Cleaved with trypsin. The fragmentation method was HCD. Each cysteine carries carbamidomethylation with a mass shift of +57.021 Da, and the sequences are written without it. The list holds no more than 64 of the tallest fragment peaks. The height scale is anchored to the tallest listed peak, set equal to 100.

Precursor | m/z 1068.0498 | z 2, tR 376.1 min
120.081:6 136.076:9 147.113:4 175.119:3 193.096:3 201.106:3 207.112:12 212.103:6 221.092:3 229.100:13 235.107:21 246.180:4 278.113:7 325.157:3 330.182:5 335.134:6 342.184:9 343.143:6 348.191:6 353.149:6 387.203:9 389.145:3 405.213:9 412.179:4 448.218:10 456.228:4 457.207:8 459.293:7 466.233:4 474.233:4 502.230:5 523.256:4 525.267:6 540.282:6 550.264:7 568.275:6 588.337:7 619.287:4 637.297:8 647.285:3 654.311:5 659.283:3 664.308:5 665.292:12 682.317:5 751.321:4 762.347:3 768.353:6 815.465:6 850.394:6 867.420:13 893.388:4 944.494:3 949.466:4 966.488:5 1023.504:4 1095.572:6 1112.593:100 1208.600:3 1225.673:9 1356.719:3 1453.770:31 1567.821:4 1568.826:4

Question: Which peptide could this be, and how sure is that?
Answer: SFLGYNPMIPAENIENVVK
Confidence in the match: 0.99

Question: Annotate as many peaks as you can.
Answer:
120.08,imm(F)
136.08,imm(Y)
147.11,y1
193.10,GY-CO internal
201.11,PM-CO internal
207.11,a2
212.10,NP internal
221.09,GY internal
229.10,PM internal
235.11,b2
246.18,y2
278.11,YN internal
330.18,b3-H2O
335.13,GYN internal
342.18,PMI internal
343.14,NPM internal
348.19,b3
387.20,b4-H2O
405.21,b4
448.22,LGYN internal
456.23,NPMI internal
459.29,y4
525.27,PAENI internal
540.28,a5
550.26,b5-H2O
568.28,b5
588.34,y5
654.31,PAENIE internal
664.31,b6-H2O
665.29,b6-NH3
682.32,b6
762.35,b7-NH3
815.47,y7
893.39,b8-NH3
944.49,y8
1023.50,b9
1095.57,y10-NH3
1112.59,y10
1225.67,y11
1356.72,y12
1453.77,y13
1567.82,y14
1568.83,y14 M+1

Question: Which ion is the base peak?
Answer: What appears at m/z 1112.593 is y10, namely the last 10 residues (PAENIENVVK), charge 1+.

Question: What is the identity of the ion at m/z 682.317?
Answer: For m/z 682.317, the assignment is b6: the first 6 residues (SFLGYN), charge 1+.

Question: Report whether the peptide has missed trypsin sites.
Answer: No site was missed.

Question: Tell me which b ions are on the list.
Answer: b2, b3, b4, b5, b6 and b9.